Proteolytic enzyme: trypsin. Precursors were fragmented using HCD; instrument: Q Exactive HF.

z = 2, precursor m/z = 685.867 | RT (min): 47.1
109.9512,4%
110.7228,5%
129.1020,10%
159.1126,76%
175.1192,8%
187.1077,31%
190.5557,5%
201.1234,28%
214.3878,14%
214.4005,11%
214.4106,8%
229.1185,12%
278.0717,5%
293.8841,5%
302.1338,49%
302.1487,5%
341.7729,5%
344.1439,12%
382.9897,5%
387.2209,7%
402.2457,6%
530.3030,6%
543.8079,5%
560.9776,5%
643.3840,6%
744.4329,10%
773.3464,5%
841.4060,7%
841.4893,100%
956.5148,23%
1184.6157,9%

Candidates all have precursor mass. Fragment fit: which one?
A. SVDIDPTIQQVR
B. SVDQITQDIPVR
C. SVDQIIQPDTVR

Candidate A.

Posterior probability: 0.99
Ion assignments: y1 175.12, y3 402.25, y4 530.30, y5 643.38, y6 744.43, y7 841.49, y8 956.51, y10 1184.62, b2 187.11, b3 302.13, a2 159.11, internal-DI-CO 201.12, internal-DI 229.12, internal-DID 344.14